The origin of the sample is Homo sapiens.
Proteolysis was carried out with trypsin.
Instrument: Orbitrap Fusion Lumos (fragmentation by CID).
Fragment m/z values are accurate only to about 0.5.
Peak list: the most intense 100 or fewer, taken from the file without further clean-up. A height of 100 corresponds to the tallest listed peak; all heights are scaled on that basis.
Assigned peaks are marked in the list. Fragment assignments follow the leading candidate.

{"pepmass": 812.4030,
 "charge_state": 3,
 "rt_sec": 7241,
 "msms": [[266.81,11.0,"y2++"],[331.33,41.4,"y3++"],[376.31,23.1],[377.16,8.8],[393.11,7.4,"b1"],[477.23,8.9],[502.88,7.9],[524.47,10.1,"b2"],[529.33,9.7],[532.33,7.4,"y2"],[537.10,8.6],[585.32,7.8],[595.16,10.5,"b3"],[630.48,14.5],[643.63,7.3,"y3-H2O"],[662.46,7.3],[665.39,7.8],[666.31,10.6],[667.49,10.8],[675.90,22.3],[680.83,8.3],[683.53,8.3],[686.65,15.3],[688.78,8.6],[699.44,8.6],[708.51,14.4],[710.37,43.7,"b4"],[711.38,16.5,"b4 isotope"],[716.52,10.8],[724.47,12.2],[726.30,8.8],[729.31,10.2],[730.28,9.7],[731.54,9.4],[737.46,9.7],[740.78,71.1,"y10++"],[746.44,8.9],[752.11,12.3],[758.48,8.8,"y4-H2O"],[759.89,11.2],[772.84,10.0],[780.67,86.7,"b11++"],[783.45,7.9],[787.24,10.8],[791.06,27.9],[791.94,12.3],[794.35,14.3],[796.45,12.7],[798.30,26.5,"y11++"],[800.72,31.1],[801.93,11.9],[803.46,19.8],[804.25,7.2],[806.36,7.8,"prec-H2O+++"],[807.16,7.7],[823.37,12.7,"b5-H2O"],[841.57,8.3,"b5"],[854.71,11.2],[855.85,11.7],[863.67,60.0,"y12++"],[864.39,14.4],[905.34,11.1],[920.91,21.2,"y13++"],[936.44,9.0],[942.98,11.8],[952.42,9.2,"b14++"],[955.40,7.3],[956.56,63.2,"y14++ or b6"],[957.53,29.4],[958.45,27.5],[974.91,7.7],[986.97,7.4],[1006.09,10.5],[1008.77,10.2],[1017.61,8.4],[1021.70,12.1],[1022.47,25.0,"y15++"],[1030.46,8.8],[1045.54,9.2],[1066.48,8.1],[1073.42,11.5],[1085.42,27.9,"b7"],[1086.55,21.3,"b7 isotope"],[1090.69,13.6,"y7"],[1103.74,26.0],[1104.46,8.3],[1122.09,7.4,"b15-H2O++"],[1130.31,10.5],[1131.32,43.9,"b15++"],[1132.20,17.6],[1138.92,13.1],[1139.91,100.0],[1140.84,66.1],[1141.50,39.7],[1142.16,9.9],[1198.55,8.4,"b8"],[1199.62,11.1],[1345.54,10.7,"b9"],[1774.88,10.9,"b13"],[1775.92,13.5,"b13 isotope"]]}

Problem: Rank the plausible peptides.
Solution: (+229.16)-YMADMDELFSQVDEK(+229.16)R (99%)

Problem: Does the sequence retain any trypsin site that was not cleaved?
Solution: 1 altogether: after K15.

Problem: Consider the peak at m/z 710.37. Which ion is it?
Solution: Assignment for m/z 710.37: b4, i.e. the first 4 residues (YMAD), charge 1+.